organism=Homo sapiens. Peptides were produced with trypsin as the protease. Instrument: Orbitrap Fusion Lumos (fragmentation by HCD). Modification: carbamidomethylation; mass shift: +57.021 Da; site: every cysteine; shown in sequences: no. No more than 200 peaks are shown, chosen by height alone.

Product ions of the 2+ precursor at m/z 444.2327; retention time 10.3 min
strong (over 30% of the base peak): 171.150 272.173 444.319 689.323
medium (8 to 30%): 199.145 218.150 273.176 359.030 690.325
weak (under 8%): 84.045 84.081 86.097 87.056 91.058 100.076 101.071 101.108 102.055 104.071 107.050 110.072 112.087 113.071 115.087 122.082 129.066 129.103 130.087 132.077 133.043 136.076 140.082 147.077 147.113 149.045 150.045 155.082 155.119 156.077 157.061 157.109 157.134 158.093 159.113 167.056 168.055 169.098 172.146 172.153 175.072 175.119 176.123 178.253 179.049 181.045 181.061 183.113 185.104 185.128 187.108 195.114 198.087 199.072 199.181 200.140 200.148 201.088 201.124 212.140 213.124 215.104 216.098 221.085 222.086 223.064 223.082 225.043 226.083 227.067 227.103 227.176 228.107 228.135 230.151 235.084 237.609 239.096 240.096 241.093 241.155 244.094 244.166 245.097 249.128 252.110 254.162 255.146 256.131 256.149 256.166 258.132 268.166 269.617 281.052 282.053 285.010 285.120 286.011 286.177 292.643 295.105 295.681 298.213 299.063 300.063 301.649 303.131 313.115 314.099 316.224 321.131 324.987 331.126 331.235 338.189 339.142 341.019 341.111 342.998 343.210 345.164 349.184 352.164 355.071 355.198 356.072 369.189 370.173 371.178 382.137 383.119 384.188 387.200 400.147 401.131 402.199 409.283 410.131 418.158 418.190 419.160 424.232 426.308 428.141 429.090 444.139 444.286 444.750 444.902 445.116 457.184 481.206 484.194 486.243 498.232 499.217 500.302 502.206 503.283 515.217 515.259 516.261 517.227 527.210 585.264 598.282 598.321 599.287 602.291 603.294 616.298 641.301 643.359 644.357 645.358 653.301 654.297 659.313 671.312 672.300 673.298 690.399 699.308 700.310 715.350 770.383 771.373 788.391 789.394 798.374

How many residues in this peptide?
It contains 8 residues.

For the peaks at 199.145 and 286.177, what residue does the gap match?
The residue matching the gap of 87.032 is serine (S), residue mass 87.032.

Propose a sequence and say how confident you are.
#1 VVSSQDPR: 99%

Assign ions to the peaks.
immonium Q-17 84.045
immonium Q 101.071
immonium R-17 112.087
SS-28 internal 147.077
SS-18 internal 157.061
y1-18 157.109
y1-17 158.093
VS-28 internal 159.113
VS-18 internal 169.098
a2 171.150
a2 isotope 172.153
SS internal 175.072
y1 175.119
y1 isotope 176.123
VS internal 187.108
SQ-18 internal 198.087
b2 199.145
b2 isotope 200.148
SQ internal 216.098
QD internal 244.094
QD internal isotope 245.097
y4-18^2+ 249.128
y2-18 254.162
y2-17 255.146
y2-17 isotope 256.149
y4^2+ 258.132
b3-18 268.166
y2 272.173
y2 isotope 273.176
SSQ-18 internal 285.120
b3 286.177
y5-18^2+ 292.643
y5^2+ 301.649
SSQ internal 303.131
SQD-18 internal 313.115
SQD internal 331.126
y6^2+ 345.164
b4-18 355.198
y3-18 369.189
y3-17 370.173
y3-17 isotope 371.178
y3 387.200
VSSQ internal 402.199
SSQD internal 418.158
SSQD internal isotope 419.160
y4-17 498.232
y4 515.259
y4 isotope 516.261
y5-17 585.264
b6-18 598.282
b6-18 isotope 599.287
y5 602.291
y5 isotope 603.294
b6 616.298
y6-18 671.312
y6-17 672.300
y6-17 isotope 673.298
y6 689.323
y6 isotope 690.325
y7-18 770.383
y7 788.391
y7 isotope 789.394

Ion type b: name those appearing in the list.
b2, b3 and b6.

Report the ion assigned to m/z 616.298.
The signal at m/z 616.298 corresponds to b6, namely the first 6 residues (VVSSQD), charge 1+.

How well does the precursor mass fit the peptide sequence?
Calculated m/z 444.2327 implies an error of 0.0 ppm.

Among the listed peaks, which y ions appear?
y1, y2, y3, y4, y5, y6 and y7.